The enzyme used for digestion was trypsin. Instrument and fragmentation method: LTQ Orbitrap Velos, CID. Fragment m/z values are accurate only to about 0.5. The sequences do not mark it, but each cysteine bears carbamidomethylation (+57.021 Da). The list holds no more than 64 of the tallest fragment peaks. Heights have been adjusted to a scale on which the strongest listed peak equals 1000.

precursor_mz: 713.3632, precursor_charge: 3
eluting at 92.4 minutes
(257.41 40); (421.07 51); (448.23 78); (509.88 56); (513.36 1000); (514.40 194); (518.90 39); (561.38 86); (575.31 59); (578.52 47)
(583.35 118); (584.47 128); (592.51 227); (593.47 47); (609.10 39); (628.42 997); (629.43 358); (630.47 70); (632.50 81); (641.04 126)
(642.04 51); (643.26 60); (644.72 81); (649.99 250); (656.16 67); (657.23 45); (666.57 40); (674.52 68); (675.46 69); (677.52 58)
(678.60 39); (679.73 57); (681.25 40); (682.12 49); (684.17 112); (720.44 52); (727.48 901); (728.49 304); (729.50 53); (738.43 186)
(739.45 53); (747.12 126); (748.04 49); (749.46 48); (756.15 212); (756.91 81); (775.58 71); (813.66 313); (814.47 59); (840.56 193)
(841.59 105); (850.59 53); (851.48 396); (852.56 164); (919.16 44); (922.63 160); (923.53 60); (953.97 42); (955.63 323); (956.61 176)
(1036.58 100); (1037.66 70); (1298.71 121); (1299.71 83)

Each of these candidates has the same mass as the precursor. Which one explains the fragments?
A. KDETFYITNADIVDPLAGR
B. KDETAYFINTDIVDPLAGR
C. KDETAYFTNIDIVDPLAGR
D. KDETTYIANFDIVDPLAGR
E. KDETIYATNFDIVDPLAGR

The answer is D.

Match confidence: confident, 99%
Fragment ions: 513.36 [y5]; 257.41 [y5 2+]; 628.42 [y6 +D]; 727.48 [y7 +V]; 840.56 [y8 +I]; 955.63 [y9 +D]; 609.10 [y11 2+ +NF]; 644.72 [y12 2+ +A]; 575.31 [b5]; 738.43 [b6 +Y]; 851.48 [b7 +I]; 922.63 [b8 +A]; 1036.58 [b9 +N]; 518.90 [b9 2+]; 592.51 [b10 2+ +F]; 1298.71 [b11 +D]; 649.99 [b11 2+]; 756.15 [b13 2+ +IV]; 813.66 [b14 2+ +D]; 953.97 [b17 2+ +PLA]; 720.44 [b6-H2O]; 509.88 [b9-H2O 2+]; 583.35 [b10-H2O 2+]; 641.04 [b11-H2O 2+]; 747.12 [b13-H2O 2+]; 514.40 [y5 isotope]; 629.43 [y6 isotope]; 728.49 [y7 isotope]; 739.45 [b6 isotope]; 841.59 [y8 isotope]; 852.56 [b7 isotope]; 923.53 [b8 isotope]; 956.61 [y9 isotope]; 1037.66 [b9 isotope]; 1299.71 [b11 isotope]